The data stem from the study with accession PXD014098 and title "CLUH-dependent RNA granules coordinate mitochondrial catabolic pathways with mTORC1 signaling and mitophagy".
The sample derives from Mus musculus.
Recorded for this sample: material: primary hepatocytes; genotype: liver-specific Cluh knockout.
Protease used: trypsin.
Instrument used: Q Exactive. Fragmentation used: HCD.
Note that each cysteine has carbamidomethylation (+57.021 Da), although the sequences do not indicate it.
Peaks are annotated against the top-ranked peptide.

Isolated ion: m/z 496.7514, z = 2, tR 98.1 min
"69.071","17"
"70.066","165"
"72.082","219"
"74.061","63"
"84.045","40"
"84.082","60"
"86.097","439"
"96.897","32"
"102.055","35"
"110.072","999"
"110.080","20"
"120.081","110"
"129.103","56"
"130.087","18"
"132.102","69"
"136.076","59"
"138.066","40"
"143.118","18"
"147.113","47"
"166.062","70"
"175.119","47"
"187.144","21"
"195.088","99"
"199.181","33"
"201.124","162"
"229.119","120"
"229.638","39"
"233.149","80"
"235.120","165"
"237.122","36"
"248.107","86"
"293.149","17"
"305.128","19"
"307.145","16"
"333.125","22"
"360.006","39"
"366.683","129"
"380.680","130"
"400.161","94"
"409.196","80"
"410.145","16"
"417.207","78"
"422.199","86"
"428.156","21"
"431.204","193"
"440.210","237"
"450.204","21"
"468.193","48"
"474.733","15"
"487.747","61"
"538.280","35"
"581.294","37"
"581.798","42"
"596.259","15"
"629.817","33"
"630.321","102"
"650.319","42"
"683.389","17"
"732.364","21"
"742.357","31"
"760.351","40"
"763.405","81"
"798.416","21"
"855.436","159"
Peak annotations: 132.102 is y_1 | 233.149 is y_2 | 683.389 is y_5 | 798.416 is y_6 | 855.436 is y_7 | 195.088 is b_2 | 307.145 is b_5^2+ | 760.351 is b_6 | 380.680 is b_6^2+ | 431.204 is b_7^2+ | 596.259 is b_5-NH3 | 422.199 is b_7-H2O^2+ | 487.747 is precursor-H2O^2+ | 74.061 is imm T | 86.097 is imm L/I | 110.072 is imm H | 120.081 is imm F
Proposed sequence: HGDRFFTI
Match probability: 99%
Modifications: none
Theoretical neutral mass: 991.4876 Da
Mass error: +0.7 ppm
Bond coverage: 6 of 7
Source protein: Arylamine N-acetyltransferase 2 (Nat2, P50295)
Protein positions: 283-290
Measured neutral mass: 991.488 Da
Stretches of unproven order: R4-F5